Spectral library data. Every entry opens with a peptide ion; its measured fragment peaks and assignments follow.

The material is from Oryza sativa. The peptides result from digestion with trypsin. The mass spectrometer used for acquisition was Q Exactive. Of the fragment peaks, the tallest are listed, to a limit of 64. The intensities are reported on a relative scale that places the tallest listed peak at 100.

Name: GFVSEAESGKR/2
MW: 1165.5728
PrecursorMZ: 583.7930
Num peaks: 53
102.055 5 imm(E)
111.837 4
112.087 4 imm(R-NH3)
120.081 41 imm(F)
129.103 42
130.087 5
133.076 6
136.076 19
143.116 5
147.113 18
158.093 4 y1-NH3
159.092 79
175.119 50 y1
177.102 78 a2
187.108 8 VS internal
198.287 4
201.124 47
205.097 80 b2
217.082 6 SE internal
223.108 25
229.117 14
251.103 10
253.166 15
259.142 6
265.119 7
270.191 5
288.168 7
298.154 4
298.597 4
304.166 7 b3
316.163 7
333.192 57
358.160 5
432.215 20 y8 2+
443.237 20
444.237 25
447.268 21 y4
481.750 15 y9 2+
501.214 5
566.271 5
572.333 7
576.310 18 y5
647.351 46 y6
648.346 5
735.401 5
736.399 7
766.779 5
776.385 18 y7
807.439 5
863.422 100 y8
897.479 17
936.491 5
962.487 31 y9
Conf.: 99%

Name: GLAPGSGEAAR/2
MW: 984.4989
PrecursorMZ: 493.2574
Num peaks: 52
102.056 4 imm(E)
110.072 18
120.082 5
127.087 5 PG-CO internal
129.103 33
130.086 14
136.076 31
141.102 8
143.118 36 a2
147.102 8
147.113 17
151.050 7
153.823 4
155.082 20 PG internal
155.119 6
158.092 5 y1-NH3
171.076 5
171.113 55 b2
173.092 5 EA-CO internal
175.119 26 y1
181.061 48
200.139 5
201.088 5 EA internal
204.136 4
215.139 4
242.150 6 b3
260.196 7
266.081 4
272.171 8
290.187 6
298.726 5
306.399 4
314.689 4
330.110 4
333.214 6
354.508 4
355.646 5
363.681 20 y8-H2O 2+
372.686 100 y8 2+
392.048 4
484.249 6 p-H2O 2+
503.257 8 y5
577.290 4
590.289 7 y6
591.308 8
592.782 5
647.311 47 y7
708.327 5
740.351 45 b9
744.365 46 y8
763.507 4
815.389 6
Conf.: 99%

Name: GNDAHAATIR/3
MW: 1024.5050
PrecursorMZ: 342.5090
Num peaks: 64
101.071 4
110.072 100 imm(H)
112.087 4 imm(R-NH3)
115.050 8
115.087 5
127.051 46
127.087 28
129.102 24
130.087 4
136.076 5
144.077 5 a2
147.113 5
155.045 21 b2-NH3
155.082 13
156.077 4
158.093 8 y1-NH3
159.077 5
166.061 4
172.072 17 b2
175.119 44 y1
181.109 10 AH-CO internal
185.056 4
187.144 4
192.077 7
209.104 25 AH internal
213.087 4
226.119 5
230.114 8
257.161 4 y5-H2O 2+
258.145 6
261.099 5
271.177 7 y2-NH3
275.171 5
280.140 5 AHA internal
288.204 16 y2
289.092 7
292.146 4
306.119 6
314.196 10
324.130 10 DAH internal
334.696 43 y6 2+
352.696 4
353.197 4
370.214 10 y7 2+
375.143 11
388.256 4
389.252 21 y3
393.153 4
401.206 4
410.210 9
421.148 9
427.729 10 y8 2+
442.276 5 y4-H2O
459.292 5
460.289 35 y4
467.231 7
467.729 11
476.236 16 y9-NH3 2+
513.314 5 y5-H2O
514.306 4
530.332 13
531.326 80 y5
549.204 4 b6-NH3
668.384 8 y6
Conf.: 99%